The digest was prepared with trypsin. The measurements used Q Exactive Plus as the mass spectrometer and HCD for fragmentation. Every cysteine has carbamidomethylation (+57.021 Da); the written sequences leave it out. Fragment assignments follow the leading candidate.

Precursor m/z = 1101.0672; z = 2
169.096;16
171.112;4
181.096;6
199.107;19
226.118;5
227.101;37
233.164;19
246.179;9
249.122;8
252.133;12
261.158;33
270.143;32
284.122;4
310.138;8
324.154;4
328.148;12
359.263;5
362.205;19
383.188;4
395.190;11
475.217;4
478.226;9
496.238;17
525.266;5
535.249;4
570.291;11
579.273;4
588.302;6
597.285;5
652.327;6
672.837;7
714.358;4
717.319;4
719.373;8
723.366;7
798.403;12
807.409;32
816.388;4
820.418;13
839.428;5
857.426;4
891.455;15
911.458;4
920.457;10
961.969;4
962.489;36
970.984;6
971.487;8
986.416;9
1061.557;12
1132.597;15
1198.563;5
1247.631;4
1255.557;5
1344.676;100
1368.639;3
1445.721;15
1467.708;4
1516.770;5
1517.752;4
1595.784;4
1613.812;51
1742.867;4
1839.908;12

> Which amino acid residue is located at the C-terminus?
Lysine, symbol K.

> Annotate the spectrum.
1344.68 -> y13; 1613.81 -> y16; 227.10 -> int(PQ[Deamidated]); 962.49 -> y9; 261.16 -> b2; 807.41 -> y16++; 270.14 -> int(PAT); 199.11 -> int(TP); 233.16 -> a2; 362.21 -> b3; 496.24 -> int(PQ[Deamidated]PAT); 169.10 -> int(PA); 1132.60 -> y11; 891.46 -> y8; 1445.72 -> y14; 820.42 -> y7; 252.13 -> int(PAT-H2O); 328.15 -> int(TPQ[Deamidated]); 798.40 -> y16-H2O++; 1839.91 -> y18; 1061.56 -> y10; 395.19 -> int(PQ[Deamidated]PA); 570.29 -> b5-H2O; 920.46 -> y18++; 246.18 -> y2; 310.14 -> int(TPQ[Deamidated]-H2O); 719.37 -> y6; 249.12 -> int(FT); 971.49 -> y19++ 13C; 723.37 -> y14++; 672.84 -> y13++; 588.30 -> b5; 970.98 -> y19++; 181.10 -> int(TP-H2O); 839.43 -> b8-H2O; 525.27 -> int(PDAVAA); 1516.77 -> y15; 359.26 -> y3; 714.36 -> y14-H2O++; 324.15 -> int(PQ[Deamidated]P); 284.12 -> int(PDA); 383.19 -> int(PDAV); 911.46 -> y18-H2O++; 1742.87 -> y17; 171.11 -> int(AV); 961.97 -> y19-H2O++; 1247.63 -> y12; 475.22 -> int(FTPQ[Deamidated])

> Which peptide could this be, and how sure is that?
IFTPQ[Deamidated]PATPDAVAATCAEIVK
Conf.: near certain

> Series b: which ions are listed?
b2, b3 and b5.

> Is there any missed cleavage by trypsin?
Count: 0.

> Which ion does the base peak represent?
Peak m/z 1344.676 -> y13: the last 13 residues (PDAVAATCAEIVK), charge 1+.

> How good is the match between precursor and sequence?
Calculated m/z: 1101.0616; error: +5.1 ppm.